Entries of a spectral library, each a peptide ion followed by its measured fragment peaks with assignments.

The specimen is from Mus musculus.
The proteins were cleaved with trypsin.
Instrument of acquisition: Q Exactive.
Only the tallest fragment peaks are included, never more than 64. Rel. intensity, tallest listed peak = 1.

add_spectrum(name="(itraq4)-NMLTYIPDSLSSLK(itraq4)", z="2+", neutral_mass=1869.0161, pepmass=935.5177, ms2=[
    (101.0710, 0.11),
    (110.0710, 0.14),
    (120.0810, 0.42),
    (126.0550, 0.12),
    (136.0760, 0.53, "immonium Y"),
    (138.0550, 0.14),
    (145.1080, 0.35, "cleaved tag"),
    (159.0910, 0.20),
    (168.0660, 0.11),
    (175.1190, 0.77),
    (178.2110, 0.18),
    (183.1490, 0.11),
    (197.1290, 0.09, "internal LT-H2O"),
    (201.1230, 0.12, "internal SL"),
    (204.0870, 0.10),
    (213.0860, 0.15, "internal PD"),
    (215.1380, 0.13, "internal LT"),
    (240.1330, 0.09),
    (242.1500, 0.12),
    (259.1520, 0.62, "b(1)"),
    (260.1370, 0.16),
    (274.1520, 0.10),
    (288.2020, 0.11),
    (291.2140, 0.74, "y(1)"),
    (300.1180, 0.14, "internal PDS"),
    (359.2390, 0.37),
    (362.1980, 0.16, "a(2)"),
    (363.4080, 0.09),
    (373.2200, 0.24),
    (385.2090, 0.13),
    (390.1920, 0.78, "b(2)"),
    (403.1940, 0.14),
    (404.2980, 0.27, "y(2)"),
    (438.7410, 0.10, "y(7)-NH3++"),
    (475.2820, 0.25, "a(3)"),
    (486.3040, 0.12),
    (491.3310, 0.28, "y(3)"),
    (503.2780, 0.52, "b(3)"),
    (519.2520, 0.16),
    (534.2370, 0.26),
    (558.3350, 0.14),
    (560.2990, 0.12),
    (569.2620, 0.16),
    (578.3620, 0.39, "y(4)"),
    (585.3110, 0.11),
    (586.3120, 1.00, "b(4)-H2O"),
    (590.2890, 0.28),
    (604.3260, 0.24, "b(4)"),
    (605.2730, 0.62),
    (639.2990, 0.09),
    (661.3260, 0.37),
    (686.3500, 0.17),
    (704.3410, 0.24),
    (749.3770, 0.22, "b(5)-H2O"),
    (767.3890, 0.19, "b(5)"),
    (778.4800, 0.29, "y(6)"),
    (793.1890, 0.10),
    (931.5220, 0.21),
    (972.5470, 0.13, "y(8)-H2O"),
    (978.4380, 0.10),
    (990.5610, 0.83, "y(8)"),
    (1103.6390, 0.11, "y(9)"),
    (1115.6470, 0.16),
    (1548.4270, 0.11)
])
Confidence: 0.99

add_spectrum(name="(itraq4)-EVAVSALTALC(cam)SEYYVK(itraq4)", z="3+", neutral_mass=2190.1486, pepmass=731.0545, ms2=[
    (101.0710, 0.10),
    (104.0530, 0.08),
    (110.0710, 0.68),
    (120.0810, 0.71),
    (133.0430, 0.23, "immonium C(cam)"),
    (136.0760, 0.66, "immonium Y"),
    (145.1080, 0.53, "cleaved tag"),
    (157.1330, 0.08),
    (158.0920, 0.13),
    (159.0920, 0.29),
    (163.1180, 0.20),
    (169.1330, 0.10),
    (175.1190, 0.60),
    (183.1490, 0.10),
    (197.1290, 0.13),
    (201.1230, 0.10),
    (204.0860, 0.09),
    (215.1390, 0.08),
    (226.1180, 0.13),
    (227.1020, 0.08),
    (228.1820, 0.08),
    (230.1990, 0.08),
    (232.1400, 0.08),
    (246.1560, 0.16, "a(1)"),
    (258.1930, 0.19),
    (272.1720, 0.13),
    (291.2150, 1.00, "y(1)"),
    (292.1770, 0.09),
    (301.1980, 0.10),
    (341.1350, 0.11),
    (342.1910, 0.10),
    (357.2620, 0.12),
    (362.2530, 0.17),
    (374.1570, 0.18),
    (390.2840, 0.26, "y(2)"),
    (404.2990, 0.09),
    (405.2590, 0.08),
    (444.2570, 0.19, "b(3)"),
    (449.2610, 0.26),
    (458.3080, 0.10),
    (475.3360, 0.10),
    (487.3010, 0.08),
    (504.3280, 0.16),
    (519.2700, 0.11),
    (533.2340, 0.11),
    (534.3400, 0.10),
    (543.3250, 0.23, "b(4)"),
    (553.3470, 0.11, "y(3)"),
    (600.3470, 0.09),
    (612.3480, 0.17, "b(5)-H2O"),
    (630.3580, 0.12, "b(5)"),
    (632.3500, 0.12),
    (645.4400, 0.14),
    (651.8980, 0.08),
    (683.3840, 0.23, "b(6)-H2O"),
    (701.3910, 0.18, "b(6)"),
    (713.3580, 0.10),
    (716.4140, 0.13, "y(4)"),
    (827.4670, 0.08),
    (897.5160, 0.15, "b(8)-H2O"),
    (1001.5720, 0.08),
    (1092.5110, 0.08, "y(7)"),
    (1316.5861, 0.13),
    (1316.7510, 0.11)
])
Confidence: 0.99